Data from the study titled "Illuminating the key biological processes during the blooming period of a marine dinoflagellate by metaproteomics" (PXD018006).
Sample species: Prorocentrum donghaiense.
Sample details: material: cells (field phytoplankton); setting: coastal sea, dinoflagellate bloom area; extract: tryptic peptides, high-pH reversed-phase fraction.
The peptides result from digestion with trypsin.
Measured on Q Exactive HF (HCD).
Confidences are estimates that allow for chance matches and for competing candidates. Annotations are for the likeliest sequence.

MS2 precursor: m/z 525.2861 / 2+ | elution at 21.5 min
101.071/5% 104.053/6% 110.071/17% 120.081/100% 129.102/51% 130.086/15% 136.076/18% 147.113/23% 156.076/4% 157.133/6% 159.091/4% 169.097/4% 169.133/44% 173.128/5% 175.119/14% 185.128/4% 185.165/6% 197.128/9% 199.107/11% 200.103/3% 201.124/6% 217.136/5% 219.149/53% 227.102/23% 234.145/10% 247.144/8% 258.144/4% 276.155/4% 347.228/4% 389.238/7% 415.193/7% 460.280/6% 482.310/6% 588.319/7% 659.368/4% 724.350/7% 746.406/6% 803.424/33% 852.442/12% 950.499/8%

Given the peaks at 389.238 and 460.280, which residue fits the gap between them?
gap=71.042; residue=alanine (A); residue mass=71.037

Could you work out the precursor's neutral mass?
Subtract 1.00728 from the m/z and multiply the result by 2: 1048.558 Da.

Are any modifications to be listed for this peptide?
No modification to report.

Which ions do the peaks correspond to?
m/z 147.113: y1 +K
m/z 276.155: y2 +E
m/z 389.238: y3 +I
m/z 460.280: y4 +A
m/z 659.368: y6 +AQ
m/z 746.406: y7 +S
m/z 803.424: y8 +G
m/z 950.499: y9 +F
m/z 247.144: b2 +VF
m/z 129.102: y1-H2O
m/z 130.086: y1-NH3
m/z 258.144: y2-H2O
m/z 219.149: a2
m/z 157.133: AI-CO internal
m/z 185.128: AI internal
m/z 200.103: AQ internal
m/z 101.071: Imm-Q
m/z 120.081: Imm-F

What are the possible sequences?
VFGSAQAIEK (99%)

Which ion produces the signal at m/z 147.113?
The signal at m/z 147.113 is annotated y1: the last residue (K), charge 1+.